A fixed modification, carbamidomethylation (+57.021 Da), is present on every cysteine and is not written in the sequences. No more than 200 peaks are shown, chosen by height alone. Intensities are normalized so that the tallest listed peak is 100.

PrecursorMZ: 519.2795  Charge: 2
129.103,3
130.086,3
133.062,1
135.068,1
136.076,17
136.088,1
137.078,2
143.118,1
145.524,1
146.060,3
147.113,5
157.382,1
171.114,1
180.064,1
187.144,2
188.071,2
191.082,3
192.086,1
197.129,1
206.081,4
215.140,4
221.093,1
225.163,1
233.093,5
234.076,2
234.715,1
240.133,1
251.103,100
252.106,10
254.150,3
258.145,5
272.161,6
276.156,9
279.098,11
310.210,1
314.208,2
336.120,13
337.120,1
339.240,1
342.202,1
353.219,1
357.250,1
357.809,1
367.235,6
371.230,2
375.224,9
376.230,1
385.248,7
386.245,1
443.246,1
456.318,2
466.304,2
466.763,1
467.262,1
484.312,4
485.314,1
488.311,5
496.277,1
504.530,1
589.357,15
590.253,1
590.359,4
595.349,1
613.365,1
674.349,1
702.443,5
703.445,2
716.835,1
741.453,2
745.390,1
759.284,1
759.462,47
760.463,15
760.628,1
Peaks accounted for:
y1	147.113
y2	276.156
y3	375.224
y4	488.311
y5	589.357
y6	702.443
y7	759.462
b2	279.098
b3	336.120
y1-H2O	129.103
y1-NH3	130.086
y2-H2O	258.145
y7-H2O	741.453
y7-H2O++	371.230
a2	251.103
internal GL-CO	143.118
internal GL	171.114
internal LT-CO	187.144
internal LT-H2O	197.129
internal LT	215.140
internal YG	221.093
internal GLT-H2O	254.150
internal GLT	272.161
internal TLV	314.208
internal LVE	342.202
internal GLTL	385.248
immonium Y	136.076
immonium Y iso1	137.078
a2 iso1	252.106
b3 iso1	337.120
y3 iso1	376.230
y5 iso1	590.359
y6 iso1	703.445
y7 iso1	760.463
Leading candidate: DYGLTLVEK
Estimated confidence: 0.99
Elemental formula: C47H76N10O16
Precursor mass error: +0.4 ppm
Bonds covered: 7 of 8
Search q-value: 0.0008
From protein: Voltage-dependent anion-selective channel protein 2 (BV898_09563, A0A1W0WM24)
Position in protein: 106-114
Taxon: Hypsibius exemplaris
Precursor neutral mass: 1036.544 Da

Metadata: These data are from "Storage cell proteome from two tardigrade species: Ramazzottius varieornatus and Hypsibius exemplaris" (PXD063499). The study covers Ramazzottius varieornatus and Hypsibius exemplaris. Two tardigrade species with different desiccation tolerance were compared by proteomics of their isolated storage cells, aiming to identify protein differences that could explain the tolerance disparity. Storage cells were isolated from starved adult animals of each species. Recorded for this sample: material: storage cells; treatment: starved 48 h. Digested with trypsin. Fragmentation by HCD; spectra measured on Orbitrap Exploris 480.